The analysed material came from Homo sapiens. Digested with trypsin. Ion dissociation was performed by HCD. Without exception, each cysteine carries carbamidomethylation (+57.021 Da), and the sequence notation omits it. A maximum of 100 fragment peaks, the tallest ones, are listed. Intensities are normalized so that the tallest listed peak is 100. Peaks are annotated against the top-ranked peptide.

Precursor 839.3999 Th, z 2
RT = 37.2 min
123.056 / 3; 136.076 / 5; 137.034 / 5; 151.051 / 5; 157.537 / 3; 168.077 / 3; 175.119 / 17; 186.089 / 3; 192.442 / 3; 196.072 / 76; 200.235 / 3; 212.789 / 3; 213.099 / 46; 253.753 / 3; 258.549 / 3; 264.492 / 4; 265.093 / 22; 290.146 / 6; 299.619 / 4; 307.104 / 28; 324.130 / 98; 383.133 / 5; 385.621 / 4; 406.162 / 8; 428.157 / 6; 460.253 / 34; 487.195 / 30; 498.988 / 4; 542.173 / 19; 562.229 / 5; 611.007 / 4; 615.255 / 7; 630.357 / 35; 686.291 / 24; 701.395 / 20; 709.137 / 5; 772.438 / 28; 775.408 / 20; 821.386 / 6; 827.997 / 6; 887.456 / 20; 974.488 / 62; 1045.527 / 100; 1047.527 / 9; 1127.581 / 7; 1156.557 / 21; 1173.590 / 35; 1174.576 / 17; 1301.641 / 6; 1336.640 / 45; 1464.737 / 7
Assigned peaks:
175.119  y1
290.146  y2
460.253  y4
630.357  y6
701.395  y7
772.438  y8
887.456  y9
974.488  y10
1045.527  y11
1173.590  y12
1336.640  y13
1156.557  y12-NH3
196.072  b2-H2O
324.130  b3-H2O
487.195  b4-H2O
615.255  b5-H2O
686.291  b6-H2O
186.089  a2
136.076  immonium Y
ID: [Acetyl]-NGQYQASDAAGLGLDR
Confidence: high
Modified residues: acetylation on the N-terminus | Calculated monoisotopic mass: 1676.7754 Da | Precursor mass error: +5.8 ppm | Protein: Chondroitin sulfate N-acetylgalactosaminyltransferase 1 (CSGALNACT1, Q8TDX6) | Protein positions: 95-110 | Protein's organism: Homo sapiens | Residues whose order the peaks leave open: N1-Q3, G11-L12, G13-L14